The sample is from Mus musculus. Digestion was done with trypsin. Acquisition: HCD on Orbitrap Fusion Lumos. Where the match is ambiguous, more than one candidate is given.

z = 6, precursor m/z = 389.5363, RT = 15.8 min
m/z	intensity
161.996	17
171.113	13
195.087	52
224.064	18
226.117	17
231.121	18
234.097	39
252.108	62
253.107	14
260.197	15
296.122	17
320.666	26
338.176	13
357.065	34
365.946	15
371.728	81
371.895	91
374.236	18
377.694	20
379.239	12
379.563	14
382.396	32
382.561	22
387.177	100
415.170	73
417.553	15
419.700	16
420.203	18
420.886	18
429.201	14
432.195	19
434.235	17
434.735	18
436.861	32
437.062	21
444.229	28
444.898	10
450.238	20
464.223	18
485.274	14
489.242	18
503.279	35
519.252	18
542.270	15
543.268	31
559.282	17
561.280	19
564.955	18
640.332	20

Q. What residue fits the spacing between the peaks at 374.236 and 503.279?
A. Subtraction gives 129.043, which matches the residue mass of glutamate (E) (129.043).

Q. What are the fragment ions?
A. 387.18 = a(4) | 415.17 = b(4) | 252.11 = b(3) | 195.09 = b(2) | 234.10 = b(3)-H2O | 503.28 = y(4) | 543.27 = b(5) | 320.67 = b(6)++ | 450.24 = y(11)+++ | 640.33 = b(6) | 377.69 = y(6)++ | 561.28 = b(10)++ | 434.74 = y(7)++ iso1 | 489.24 = b(13)+++ | 374.24 = y(3) | 564.96 = b(15)+++ | 434.24 = y(7)++ | 419.70 = b(8)-H2O++ | 260.20 = y(2) | 542.27 = y(9)++ | 485.27 = y(4)-H2O

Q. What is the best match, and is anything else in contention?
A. HGGYKPTDKHKTDLNHENLK
Assignment confidence: 99%
Also possible: none close

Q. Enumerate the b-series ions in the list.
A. b2, b3, b4, b5, b6, b10, b13 and b15.